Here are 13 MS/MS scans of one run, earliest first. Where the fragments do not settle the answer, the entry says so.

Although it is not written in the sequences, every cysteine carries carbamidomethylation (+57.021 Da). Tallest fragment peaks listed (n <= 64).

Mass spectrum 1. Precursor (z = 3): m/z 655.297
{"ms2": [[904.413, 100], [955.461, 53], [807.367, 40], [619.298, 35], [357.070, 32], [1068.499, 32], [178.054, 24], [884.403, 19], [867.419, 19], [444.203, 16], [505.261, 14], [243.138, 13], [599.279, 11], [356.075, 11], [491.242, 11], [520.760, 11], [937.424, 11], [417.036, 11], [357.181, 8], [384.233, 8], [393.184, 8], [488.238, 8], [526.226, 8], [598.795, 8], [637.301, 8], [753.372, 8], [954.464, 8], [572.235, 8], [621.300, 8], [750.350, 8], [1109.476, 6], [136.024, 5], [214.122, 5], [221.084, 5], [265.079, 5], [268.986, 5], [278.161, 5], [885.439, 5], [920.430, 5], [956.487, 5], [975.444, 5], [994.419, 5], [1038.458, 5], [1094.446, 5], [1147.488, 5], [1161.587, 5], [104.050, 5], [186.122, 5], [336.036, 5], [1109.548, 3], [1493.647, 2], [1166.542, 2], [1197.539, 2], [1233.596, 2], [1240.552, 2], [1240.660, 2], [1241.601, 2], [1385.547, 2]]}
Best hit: none found

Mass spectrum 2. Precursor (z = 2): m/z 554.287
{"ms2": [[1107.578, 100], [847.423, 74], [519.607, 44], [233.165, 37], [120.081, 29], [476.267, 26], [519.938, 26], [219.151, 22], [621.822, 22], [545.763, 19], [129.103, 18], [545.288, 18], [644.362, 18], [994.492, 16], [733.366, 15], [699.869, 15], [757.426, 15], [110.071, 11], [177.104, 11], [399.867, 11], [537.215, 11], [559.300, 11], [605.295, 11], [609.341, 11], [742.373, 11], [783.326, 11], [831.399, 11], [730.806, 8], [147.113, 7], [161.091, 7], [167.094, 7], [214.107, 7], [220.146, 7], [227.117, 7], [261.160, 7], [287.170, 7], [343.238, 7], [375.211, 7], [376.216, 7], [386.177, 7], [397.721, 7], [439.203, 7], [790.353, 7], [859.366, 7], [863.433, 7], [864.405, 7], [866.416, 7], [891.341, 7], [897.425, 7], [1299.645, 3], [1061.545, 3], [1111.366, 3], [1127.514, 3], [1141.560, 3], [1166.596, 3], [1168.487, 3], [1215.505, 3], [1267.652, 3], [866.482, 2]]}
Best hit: LFNQETEVK (75%); else another sequence or form (25%)
Matched peaks:
120.08,immonium F
129.10,y1-H2O
147.11,y1
233.17,a2
261.16,b2
375.21,b3
476.27,y4
545.29,p-H2O++
733.37,b6
847.42,y7
994.49,y8
1107.58,p

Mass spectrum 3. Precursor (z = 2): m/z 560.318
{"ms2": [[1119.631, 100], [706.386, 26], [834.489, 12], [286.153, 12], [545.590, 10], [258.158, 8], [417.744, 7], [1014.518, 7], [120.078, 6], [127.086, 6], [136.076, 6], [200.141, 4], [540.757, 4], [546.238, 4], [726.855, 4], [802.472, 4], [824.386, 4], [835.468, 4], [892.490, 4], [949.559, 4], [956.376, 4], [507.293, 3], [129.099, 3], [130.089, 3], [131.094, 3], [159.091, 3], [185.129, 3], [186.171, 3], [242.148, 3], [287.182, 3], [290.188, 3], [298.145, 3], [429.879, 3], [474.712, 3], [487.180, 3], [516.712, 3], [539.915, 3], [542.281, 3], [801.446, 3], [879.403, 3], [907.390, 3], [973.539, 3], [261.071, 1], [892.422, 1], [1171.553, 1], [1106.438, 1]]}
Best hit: VWKGAAFGGVK (65%); else another sequence or form (35%)
Matched peaks:
120.08,immonium F
159.09,immonium W
258.16,a2
286.15,b2
417.74,y9++
507.29,y5
706.39,y8
834.49,y9
973.54,b10
1119.63,p

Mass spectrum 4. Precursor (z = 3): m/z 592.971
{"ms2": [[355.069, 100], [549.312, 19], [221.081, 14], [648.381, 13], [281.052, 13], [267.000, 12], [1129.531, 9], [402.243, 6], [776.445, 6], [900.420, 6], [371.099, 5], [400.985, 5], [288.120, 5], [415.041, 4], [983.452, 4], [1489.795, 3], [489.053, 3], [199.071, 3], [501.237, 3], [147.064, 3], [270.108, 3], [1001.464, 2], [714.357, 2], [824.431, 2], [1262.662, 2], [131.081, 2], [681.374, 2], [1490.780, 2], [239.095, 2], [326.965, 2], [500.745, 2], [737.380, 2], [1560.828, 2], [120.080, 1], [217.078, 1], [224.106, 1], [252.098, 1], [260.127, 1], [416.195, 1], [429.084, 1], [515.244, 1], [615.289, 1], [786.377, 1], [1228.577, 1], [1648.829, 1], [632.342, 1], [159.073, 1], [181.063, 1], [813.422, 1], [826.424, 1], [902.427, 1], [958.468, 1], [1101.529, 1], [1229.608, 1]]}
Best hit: ELEAATKSNDKTLDNK (35%); else another sequence or form (65%)
Matched peaks:
131.08,y2++
615.29,b6
632.34,y11++
824.43,y15++

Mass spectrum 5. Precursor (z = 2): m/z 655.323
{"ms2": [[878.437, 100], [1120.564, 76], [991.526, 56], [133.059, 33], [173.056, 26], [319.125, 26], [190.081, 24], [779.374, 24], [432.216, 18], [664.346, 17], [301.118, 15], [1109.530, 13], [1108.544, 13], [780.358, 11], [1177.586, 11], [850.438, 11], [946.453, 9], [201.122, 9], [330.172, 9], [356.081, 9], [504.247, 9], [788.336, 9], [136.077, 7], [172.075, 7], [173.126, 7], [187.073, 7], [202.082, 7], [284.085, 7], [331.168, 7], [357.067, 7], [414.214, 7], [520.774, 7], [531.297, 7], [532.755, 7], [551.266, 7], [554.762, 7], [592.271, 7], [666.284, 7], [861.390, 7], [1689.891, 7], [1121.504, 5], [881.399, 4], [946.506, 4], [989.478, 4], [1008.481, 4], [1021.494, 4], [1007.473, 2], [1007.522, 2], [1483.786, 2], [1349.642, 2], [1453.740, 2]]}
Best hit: unidentified

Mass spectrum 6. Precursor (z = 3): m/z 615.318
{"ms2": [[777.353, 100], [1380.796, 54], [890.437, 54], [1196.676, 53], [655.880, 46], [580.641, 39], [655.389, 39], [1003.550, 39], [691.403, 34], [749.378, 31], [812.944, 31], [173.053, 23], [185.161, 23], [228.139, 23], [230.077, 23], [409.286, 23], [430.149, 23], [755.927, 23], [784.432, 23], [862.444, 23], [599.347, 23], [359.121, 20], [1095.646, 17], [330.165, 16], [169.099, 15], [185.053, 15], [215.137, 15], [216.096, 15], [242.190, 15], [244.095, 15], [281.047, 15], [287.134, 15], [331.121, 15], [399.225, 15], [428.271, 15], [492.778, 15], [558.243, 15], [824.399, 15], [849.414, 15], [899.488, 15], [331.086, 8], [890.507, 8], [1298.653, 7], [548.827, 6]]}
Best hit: unidentified

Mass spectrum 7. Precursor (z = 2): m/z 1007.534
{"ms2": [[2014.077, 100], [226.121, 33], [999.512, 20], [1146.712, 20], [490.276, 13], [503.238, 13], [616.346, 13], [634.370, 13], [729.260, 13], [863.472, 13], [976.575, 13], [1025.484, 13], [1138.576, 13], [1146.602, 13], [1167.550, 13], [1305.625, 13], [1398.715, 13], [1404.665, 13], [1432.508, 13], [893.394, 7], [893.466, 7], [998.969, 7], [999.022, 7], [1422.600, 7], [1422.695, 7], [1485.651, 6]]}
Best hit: NKPYIFILNNSGYTIEK (60%); else another sequence or form (40%)
Matched peaks:
226.12,b2-NH3
616.35,b5
999.02,p-NH3++
1025.48,y9
1138.58,y10
1398.72,y12
2014.08,p

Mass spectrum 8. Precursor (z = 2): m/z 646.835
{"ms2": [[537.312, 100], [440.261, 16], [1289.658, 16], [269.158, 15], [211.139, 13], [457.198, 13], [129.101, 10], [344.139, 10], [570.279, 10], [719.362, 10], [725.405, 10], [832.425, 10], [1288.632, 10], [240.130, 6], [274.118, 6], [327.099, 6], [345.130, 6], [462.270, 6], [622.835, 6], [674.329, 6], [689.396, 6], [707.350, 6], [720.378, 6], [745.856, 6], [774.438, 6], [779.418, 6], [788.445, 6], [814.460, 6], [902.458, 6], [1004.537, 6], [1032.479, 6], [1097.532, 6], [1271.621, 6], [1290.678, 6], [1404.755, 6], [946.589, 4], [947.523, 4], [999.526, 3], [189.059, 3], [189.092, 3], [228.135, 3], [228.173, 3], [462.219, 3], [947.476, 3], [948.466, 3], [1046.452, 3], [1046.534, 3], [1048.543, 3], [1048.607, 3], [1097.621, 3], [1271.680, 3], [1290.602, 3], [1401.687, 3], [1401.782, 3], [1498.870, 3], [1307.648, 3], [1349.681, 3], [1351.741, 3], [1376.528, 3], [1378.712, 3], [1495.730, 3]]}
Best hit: not identified

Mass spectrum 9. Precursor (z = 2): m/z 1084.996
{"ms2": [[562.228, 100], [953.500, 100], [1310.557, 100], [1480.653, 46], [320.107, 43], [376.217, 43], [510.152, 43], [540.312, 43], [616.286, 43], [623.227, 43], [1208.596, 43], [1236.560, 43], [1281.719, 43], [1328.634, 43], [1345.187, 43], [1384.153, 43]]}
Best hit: no peptide assigned

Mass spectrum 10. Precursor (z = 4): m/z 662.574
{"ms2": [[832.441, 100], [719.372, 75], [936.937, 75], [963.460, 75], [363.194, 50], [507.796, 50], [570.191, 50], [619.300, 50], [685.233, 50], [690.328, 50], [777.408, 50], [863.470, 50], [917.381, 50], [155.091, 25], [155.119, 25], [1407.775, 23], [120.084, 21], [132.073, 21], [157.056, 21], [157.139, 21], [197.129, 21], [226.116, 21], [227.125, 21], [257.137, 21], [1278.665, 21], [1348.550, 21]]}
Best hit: IRDNYIGMMFETIAEDGSIKSEK (35%); else another sequence or form (65%)
Matched peaks:
363.19,y3
832.44,b7
936.94,y17++
963.46,b8

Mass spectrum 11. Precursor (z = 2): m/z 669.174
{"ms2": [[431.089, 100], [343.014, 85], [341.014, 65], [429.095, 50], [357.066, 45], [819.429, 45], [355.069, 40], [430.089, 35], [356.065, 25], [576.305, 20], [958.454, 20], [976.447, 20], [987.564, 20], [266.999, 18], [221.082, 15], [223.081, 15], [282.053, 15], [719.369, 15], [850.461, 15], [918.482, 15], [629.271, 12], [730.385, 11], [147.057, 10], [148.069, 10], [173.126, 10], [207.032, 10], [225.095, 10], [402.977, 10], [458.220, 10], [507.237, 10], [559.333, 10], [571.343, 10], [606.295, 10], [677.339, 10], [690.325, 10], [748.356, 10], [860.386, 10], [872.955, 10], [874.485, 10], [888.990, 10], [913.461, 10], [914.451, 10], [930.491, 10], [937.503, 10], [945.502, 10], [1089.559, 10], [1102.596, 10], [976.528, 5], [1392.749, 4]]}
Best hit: unknown

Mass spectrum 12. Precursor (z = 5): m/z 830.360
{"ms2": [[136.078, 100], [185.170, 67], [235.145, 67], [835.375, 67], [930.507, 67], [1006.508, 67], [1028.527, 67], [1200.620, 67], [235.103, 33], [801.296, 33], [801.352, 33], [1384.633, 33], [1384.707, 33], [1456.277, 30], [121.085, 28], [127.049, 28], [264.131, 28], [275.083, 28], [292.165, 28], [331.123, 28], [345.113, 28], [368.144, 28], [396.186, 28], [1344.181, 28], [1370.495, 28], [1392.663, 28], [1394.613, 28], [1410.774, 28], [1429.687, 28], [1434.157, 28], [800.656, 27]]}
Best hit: unassigned

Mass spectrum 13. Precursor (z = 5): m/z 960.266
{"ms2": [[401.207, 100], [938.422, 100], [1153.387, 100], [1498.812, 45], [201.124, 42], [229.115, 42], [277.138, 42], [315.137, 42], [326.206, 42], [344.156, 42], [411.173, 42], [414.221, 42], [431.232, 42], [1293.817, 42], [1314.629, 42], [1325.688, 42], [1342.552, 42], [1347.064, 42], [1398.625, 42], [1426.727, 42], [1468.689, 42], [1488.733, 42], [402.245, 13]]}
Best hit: no reliable match

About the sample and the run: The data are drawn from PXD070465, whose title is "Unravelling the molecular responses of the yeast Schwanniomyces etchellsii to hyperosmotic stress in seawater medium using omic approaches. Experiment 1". Schwanniomyces etchellsii was grown in freshwater-based (YPD) or seawater-based (SW-YPD) medium and sampled at different growth stages. Proteomes were compared to find molecular features behind its halotolerance. Sample details: organism: Schwanniomyces etchellsii; strain: CECT 11406; material: yeast cells. The protease used was trypsin. For these measurements the instrument was TripleTOF 6600+.